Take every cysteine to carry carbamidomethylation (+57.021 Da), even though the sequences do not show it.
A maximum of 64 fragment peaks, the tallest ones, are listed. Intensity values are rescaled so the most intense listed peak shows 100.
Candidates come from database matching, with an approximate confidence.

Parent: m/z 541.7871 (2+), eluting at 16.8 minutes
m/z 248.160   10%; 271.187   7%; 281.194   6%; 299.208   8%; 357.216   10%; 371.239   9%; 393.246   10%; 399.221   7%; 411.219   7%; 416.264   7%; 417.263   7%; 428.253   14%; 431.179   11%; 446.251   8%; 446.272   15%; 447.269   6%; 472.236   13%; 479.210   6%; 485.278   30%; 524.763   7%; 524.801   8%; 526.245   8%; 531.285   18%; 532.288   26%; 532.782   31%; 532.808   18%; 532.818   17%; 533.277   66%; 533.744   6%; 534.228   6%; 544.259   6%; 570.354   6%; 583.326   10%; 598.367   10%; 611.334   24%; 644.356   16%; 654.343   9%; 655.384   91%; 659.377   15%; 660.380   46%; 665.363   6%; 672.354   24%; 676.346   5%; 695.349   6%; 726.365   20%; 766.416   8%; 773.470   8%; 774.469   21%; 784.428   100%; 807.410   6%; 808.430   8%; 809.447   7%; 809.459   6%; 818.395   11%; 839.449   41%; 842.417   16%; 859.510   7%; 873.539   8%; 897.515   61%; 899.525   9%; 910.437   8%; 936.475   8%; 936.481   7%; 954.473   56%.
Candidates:
- KDIDSLYTK (high)
Intensity explained: 33%
Bonds covered: 7 of 8
Protein: Ribosomal RNA small subunit methyltransferase G (rsmG, A0A444W1W3)
Observed mass: 1081.560 Da
Explained peaks:
533.277: p-NH3^2
954.473: y8
839.449: y7
532.782: p-H2O^2
611.334: y5
672.354: b6
726.365: y6
644.356: a6
472.236: b4
818.395: b7-NH3
431.179: internal DIDS
248.160: y2
357.216: b3
654.343: b6-H2O
936.475: b8
411.219: y3
479.210: internal DSLY

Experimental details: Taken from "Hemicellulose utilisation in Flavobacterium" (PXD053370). This sample is of Flavobacterium sp. F52 origin. Enzyme: trypsin. Instrument used: Orbitrap Fusion.